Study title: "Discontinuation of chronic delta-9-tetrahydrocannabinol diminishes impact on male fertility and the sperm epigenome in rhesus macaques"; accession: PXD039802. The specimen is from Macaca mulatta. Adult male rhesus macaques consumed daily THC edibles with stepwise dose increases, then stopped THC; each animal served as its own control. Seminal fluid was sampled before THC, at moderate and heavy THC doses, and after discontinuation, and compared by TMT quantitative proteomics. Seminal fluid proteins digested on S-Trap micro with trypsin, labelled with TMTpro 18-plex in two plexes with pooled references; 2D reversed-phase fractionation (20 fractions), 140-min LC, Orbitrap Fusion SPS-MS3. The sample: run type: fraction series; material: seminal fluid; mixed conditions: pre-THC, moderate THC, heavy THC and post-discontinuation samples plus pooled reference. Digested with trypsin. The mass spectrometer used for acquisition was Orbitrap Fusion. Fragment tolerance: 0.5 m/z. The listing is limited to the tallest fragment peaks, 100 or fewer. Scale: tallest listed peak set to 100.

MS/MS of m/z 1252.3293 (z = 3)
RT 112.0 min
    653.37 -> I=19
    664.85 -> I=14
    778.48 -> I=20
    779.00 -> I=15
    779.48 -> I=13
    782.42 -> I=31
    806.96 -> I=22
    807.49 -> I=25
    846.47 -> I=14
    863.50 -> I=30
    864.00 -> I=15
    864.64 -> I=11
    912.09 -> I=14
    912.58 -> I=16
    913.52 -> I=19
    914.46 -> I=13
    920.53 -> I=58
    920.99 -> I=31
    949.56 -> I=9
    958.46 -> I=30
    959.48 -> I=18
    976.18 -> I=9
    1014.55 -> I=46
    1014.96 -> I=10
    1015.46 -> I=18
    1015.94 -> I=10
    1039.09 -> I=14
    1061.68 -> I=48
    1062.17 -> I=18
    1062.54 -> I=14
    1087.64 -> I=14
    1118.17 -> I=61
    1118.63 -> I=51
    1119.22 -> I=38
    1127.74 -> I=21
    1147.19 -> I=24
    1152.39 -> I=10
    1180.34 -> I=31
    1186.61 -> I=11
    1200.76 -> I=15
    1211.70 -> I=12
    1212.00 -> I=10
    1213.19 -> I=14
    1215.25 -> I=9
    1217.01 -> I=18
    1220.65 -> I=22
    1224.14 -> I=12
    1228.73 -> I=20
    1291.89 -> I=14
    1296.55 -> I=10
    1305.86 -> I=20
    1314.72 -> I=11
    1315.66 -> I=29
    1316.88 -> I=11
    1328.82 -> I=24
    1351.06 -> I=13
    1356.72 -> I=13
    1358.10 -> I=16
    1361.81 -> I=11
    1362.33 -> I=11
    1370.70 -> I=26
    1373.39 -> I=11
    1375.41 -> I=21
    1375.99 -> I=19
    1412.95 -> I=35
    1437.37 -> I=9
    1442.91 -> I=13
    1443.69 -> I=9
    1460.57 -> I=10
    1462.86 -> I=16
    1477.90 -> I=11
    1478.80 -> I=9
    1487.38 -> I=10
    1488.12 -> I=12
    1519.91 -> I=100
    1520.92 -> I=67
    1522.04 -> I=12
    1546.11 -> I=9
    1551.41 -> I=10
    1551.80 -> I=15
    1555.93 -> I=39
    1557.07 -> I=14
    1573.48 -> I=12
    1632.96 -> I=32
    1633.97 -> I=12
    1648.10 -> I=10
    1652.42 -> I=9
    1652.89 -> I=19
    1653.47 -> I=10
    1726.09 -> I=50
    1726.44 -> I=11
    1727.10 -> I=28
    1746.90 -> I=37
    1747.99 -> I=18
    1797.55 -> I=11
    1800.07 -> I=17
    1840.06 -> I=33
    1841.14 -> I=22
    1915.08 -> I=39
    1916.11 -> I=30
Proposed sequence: [+304.2071]-FQEHLQLQNLGINPAN[+0.9840]IGFSTLTMESDK[+304.2071] [60%]; alternatively [+304.2071]-FQEHLQLQN[+0.9840]LGINPANIGFSTLTMESDK[+304.2071] [15%]; alternatively [+304.2071]-FQEHLQLQNLGIN[+0.9840]PANIGFSTLTMESDK[+304.2071] [10%]; alternatively another sequence or form [15%]
Ions assigned (first sequence): 1519.91 is y11, 1520.92 is y11+i, 920.53 is b13^2, 1118.63 is b17^2, 1726.09 is b12, 1014.55 is y6, 1555.93 is b10, 1412.95 is b23-H2O^2, 1840.06 is b13, 1632.96 is y12, 782.42 is y4, 958.46 is y15^2, 1315.66 is y9, 1328.82 is b8, 1147.19 is b18^2, 1841.14 is b13+i, 1220.65 is b19^2, 1127.74 is y7, 1228.73 is y8, 778.48 is b10^2, 913.52 is y5, 653.37 is y3, 1062.17 is b16^2, 1462.86 is y10, 1551.80 is b25^2, 1200.76 is b7, 846.47 is b4, 1557.07 is b10+i, 1087.64 is b6, 1442.91 is b9, 914.46 is y5+i, 1211.70 is y8-NH3 or b19-H2O^2, 1633.97 is y12+i, 1314.72 is b21^2, 1487.38 is b24^2, 1652.42 is y27^2